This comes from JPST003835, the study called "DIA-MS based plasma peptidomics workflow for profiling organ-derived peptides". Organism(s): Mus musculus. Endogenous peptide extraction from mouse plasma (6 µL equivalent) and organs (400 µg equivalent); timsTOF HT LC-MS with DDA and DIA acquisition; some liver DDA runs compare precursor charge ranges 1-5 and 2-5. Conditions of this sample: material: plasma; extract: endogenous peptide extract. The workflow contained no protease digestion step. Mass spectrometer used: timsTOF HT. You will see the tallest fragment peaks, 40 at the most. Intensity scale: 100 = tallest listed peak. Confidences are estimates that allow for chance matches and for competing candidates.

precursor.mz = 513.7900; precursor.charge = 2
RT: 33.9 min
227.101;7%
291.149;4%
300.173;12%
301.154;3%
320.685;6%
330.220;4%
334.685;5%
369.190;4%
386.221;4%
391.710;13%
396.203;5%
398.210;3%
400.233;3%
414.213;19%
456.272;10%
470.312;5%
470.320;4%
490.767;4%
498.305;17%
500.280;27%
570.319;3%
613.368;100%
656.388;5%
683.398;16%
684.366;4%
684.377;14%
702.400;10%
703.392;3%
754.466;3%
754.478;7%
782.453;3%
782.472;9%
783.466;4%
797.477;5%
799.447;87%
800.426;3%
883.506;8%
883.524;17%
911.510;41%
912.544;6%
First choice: GGLWLRVEP, confident
PTMs: none
Formula: C48H75N13O12
Monoisotopic mass: 1025.5658 Da
Precursor mass error: -0.4 ppm
Ion assignments: 613.368 [y5+], 799.447 [y6+], 911.510 [b8+], 500.280 [y4+], 414.213 [b4+], 498.305 [int LRVE], 683.398 [b6+], 391.710 [y6-NH3++], 300.173 [int LW], 456.272 [int WLR], 782.472 [b7+], 227.101 [y2-H2O+], 754.478 [a7+], 912.544 [y7+], 396.203 [b4-H2O+], 386.221 [a4+], 400.233 [y6++]